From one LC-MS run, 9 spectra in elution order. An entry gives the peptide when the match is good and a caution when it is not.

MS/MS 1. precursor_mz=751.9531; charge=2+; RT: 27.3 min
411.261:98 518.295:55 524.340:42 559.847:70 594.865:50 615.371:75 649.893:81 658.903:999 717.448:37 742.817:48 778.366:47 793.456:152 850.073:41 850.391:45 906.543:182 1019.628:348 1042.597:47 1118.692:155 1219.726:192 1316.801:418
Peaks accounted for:
518.295: y5
793.456: y7 +FK
906.543: y8 +I
1019.628: y9 +I
1118.692: y10 +V
559.847: y10^2+
1219.726: y11 +T
1316.801: y12 +P
658.903: y12^2+
649.893: y12-18^2+
411.261: PTVI internal
Ranked matches:
#1 SVPTVIIFKGGEKK [high]

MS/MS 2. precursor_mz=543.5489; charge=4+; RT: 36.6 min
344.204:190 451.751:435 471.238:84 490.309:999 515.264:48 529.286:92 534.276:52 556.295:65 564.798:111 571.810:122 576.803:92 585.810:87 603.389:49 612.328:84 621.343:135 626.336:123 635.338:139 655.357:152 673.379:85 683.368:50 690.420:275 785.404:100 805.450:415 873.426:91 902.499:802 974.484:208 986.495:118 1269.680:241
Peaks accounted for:
490.309: y4
603.389: y5 +L
690.420: y6 +S
805.450: y7 +D
902.499: y8 +P
451.751: y8^2+
655.357: b6
585.810: b10^2+
1269.680: b11 +V
635.338: b11^2+
576.803: b10-18^2+
626.336: b11-18^2+
471.238: LGHY internal
Ranked matches:
#1 IALGHYKNWSVPDSLPFVK [fairly high]

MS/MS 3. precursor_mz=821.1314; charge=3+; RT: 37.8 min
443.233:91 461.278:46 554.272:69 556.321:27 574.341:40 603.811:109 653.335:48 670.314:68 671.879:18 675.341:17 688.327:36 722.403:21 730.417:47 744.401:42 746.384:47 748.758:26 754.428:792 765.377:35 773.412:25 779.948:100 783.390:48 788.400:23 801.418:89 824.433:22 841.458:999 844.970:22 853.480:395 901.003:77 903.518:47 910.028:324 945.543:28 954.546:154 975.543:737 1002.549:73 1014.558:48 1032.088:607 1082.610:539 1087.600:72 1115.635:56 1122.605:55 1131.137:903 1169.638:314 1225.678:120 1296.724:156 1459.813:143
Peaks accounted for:
461.278: y5
1459.813: y14
730.417: y14^2+
853.480: y16^2+ +FV
910.028: y17^2+ +I
975.543: y18^2+ +M
1032.088: y19^2+ +I
1082.610: y20^2+ +T
1131.137: y21^2+ +P
754.428: y21^3+
903.518: b8
779.948: b14^2+
844.970: y16-17^2+
901.003: y17-18^2+
1122.605: y21-17^2+
443.233: PTIM internal
556.321: PTIMI internal
Ranked matches:
#1 SIPTIMIFVNGEKKDTIIGAVSK [fairly high]
Further peaks fit a co-eluting peptide: TSGNLSQIPPFDIPR (2+), giving b7 688.327, b8 801.418, y7 841.458, y8 954.546, y10 1169.638

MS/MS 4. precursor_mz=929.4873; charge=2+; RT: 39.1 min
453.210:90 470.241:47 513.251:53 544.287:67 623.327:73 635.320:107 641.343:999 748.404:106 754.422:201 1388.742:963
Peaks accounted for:
544.287: y4
641.343: y5 +P
754.422: y6 +L
1388.742: y11
470.241: b5
453.210: b5-17
635.320: PYQFV internal
748.404: PYQFVL internal
Ranked matches:
#1 AGNVQPYQFVLPPNWK [fairly high]

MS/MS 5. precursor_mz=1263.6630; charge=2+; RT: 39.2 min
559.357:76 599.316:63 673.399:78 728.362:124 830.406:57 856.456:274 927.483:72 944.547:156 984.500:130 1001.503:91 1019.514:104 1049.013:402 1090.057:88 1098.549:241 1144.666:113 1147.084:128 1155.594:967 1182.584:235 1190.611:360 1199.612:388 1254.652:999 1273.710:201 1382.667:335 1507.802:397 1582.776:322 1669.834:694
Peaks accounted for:
673.399: y6
944.547: y9 +SAL
1144.666: y11 +TV
1273.710: y12 +E
1507.802: y14 +YA
1199.612: y22^2+
599.316: b6
728.362: b7 +E
856.456: b8 +K
1019.514: b9 +Y
1182.584: b10 +Y
1382.667: b12 +AE
1582.776: b14 +TV
1669.834: b15 +S
927.483: b17^2+ +AL
984.500: b18^2+ +N
1049.013: b19^2+ +E
1098.549: b20^2+ +V
1190.611: b22^2+ +LA
1147.084: y21-18^2+
1001.503: b9-18
1254.652: precursor-18^2+
Ranked matches:
#1 KSPSQAEKYYAETVSALNEVLAK [high]

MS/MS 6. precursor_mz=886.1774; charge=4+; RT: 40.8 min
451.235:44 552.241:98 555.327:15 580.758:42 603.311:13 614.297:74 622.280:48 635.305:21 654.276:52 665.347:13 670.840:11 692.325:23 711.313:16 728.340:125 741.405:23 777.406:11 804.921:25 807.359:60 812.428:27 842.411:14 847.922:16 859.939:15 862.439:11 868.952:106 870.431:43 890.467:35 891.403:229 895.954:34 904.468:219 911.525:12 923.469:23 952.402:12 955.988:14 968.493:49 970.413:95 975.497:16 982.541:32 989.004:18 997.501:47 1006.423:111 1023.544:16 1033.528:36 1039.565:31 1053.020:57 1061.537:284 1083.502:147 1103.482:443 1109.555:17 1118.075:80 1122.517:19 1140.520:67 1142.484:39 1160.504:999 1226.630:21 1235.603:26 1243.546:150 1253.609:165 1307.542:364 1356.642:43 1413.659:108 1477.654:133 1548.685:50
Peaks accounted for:
451.235: y3 +FER
614.297: y4 +Y
728.340: y5 +N
891.403: y6 +Y
1006.423: y7 +D
1103.482: y8 +P
552.241: y8^2+
1160.504: y9 +G
580.758: y9^2+
1307.542: y10 +M(+15.99)
654.276: y10^2+
1477.654: y12 +GL
1548.685: y13 +A
635.305: b5
692.325: b6 +G
807.359: b7 +D
970.413: b8 +Y
1083.502: b9 +I
1140.520: b10 +G
1253.609: b11 +I
804.921: b14^2+ +KNL
868.952: b15^2+ +Q
904.468: b16^2+ +A
603.311: b16^3+
997.501: b17^2+ +W
665.347: b17^3+
1061.537: b19^2+ +AG
1118.075: b20^2+ +L
711.313: y5-17
1142.484: y9-18
1243.546: y10-64
952.402: b8-18
1122.517: b10-18
1235.603: b11-18
859.939: b15-18^2+
895.954: b16-17^2+
989.004: b17-17^2+
1053.020: b19-17^2+
1109.555: b20-17^2+
Ranked matches:
#1 IYDKDGDYIGIKNLQAWAGLM(+15.99)GPDYNYFER [high]

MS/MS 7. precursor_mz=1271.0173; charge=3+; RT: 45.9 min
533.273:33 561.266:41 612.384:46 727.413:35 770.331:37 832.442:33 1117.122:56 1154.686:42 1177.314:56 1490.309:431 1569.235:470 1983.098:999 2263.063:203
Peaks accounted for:
612.384: y5
727.413: y6 +D
1983.098: y17
1490.309: y26^2+
561.266: b5
533.273: a5
Ranked matches:
#1 FEQGVIGTPQLTDSIEIPEYVEVLGQKIDLNPIR [low]

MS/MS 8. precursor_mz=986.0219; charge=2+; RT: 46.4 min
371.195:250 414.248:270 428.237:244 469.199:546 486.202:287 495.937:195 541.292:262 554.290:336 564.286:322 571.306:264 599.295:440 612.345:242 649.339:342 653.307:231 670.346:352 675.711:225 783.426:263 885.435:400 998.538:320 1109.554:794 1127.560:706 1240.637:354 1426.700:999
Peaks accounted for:
371.195: b3 +QLE
599.295: b5 +DI
670.346: b6 +A
885.435: b8 +SQ
1127.560: b10 +LE
1240.637: b11 +L
1426.700: b13 +GE
469.199: b4-17
653.307: b6-17
1109.554: b10-18
571.306: a5
Ranked matches:
#1 QLEDIASQLELGEIQLAT [fairly high]

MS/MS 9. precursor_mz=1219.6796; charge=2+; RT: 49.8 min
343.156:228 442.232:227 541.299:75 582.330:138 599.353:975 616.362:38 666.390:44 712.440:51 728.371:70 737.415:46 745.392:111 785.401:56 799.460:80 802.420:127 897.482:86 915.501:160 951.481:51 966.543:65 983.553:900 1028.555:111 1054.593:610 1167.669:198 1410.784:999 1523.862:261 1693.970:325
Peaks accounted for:
599.353: y6
712.440: y7 +I
799.460: y8 +S
983.553: y10 +PS
1054.593: y11 +A
1167.669: y12 +L
1410.784: y14 +GW
1523.862: y15 +I
1693.970: y17 +GL
343.156: b3 +DLN
442.232: b4 +V
541.299: b5 +V
745.392: b7 +GF
802.420: b8 +G
915.501: b9 +L
582.330: y6-17
966.543: y10-17
728.371: b7-17
897.482: b9-18
Ranked matches:
#1 DLNVVGFGLIGWLAPSSIPAINGK [high]

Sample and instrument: Sampled organism(s): Arabidopsis thaliana. The sample: strain: Col-0; time: 2.5 weeks growth; medium: soil, 16 hour photoperiod. Digestion protease: trypsin. MS used: Q Exactive.